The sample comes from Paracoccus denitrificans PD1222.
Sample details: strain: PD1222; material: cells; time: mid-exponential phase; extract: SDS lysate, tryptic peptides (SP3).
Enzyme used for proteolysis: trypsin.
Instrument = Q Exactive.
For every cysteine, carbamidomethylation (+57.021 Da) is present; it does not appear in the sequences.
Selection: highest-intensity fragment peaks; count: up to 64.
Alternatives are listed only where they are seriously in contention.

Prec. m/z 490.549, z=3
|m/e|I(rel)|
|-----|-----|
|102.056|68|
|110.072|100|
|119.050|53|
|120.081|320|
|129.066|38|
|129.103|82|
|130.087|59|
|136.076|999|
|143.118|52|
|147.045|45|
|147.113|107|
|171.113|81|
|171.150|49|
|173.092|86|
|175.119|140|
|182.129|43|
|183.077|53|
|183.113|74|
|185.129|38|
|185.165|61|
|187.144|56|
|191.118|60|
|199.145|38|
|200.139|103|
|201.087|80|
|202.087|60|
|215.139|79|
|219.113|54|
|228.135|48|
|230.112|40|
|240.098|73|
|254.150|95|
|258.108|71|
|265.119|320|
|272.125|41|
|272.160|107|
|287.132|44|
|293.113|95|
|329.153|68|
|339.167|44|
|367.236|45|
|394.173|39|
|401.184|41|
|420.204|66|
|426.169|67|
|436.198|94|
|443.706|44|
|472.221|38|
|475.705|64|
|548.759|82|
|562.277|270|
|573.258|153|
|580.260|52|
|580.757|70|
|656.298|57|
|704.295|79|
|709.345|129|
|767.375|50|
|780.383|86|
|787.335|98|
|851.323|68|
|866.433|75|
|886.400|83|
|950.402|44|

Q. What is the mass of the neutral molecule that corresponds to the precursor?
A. Taking the proton mass 1.00728 off the m/z and then multiplying by 3 gives 1468.625 Da.

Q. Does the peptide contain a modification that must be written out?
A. Yes: oxidation on M6.

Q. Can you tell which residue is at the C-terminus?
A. Residue: arginine (R).

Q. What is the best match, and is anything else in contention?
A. YEQVVM(+15.99)MHTCR, 0.95 / YEQVVMM(+15.99)HTCR, 0.05
These differ only in where the modification sits.

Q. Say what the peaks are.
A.
175.119,y1
436.198,y3
573.258,y4
287.132,y4^2+
704.295,y5
426.169,y6^2+
950.402,y7
475.705,y7^2+
293.113,b2
787.335,y6-CH4SO
394.173,y6-CH4SO^2+
886.400,y7-CH4SO
443.706,y7-CH4SO^2+
580.260,y9-H2O^2+
580.757,y9-NH3^2+
265.119,a2
102.056,immonium E
110.072,immonium H
136.076,immonium Y
Likely interfering peptide: EAAFAAMNR (2+), giving b2 201.087, b3 272.125, y3 420.204, y5 562.277, y6 709.345, y7 780.383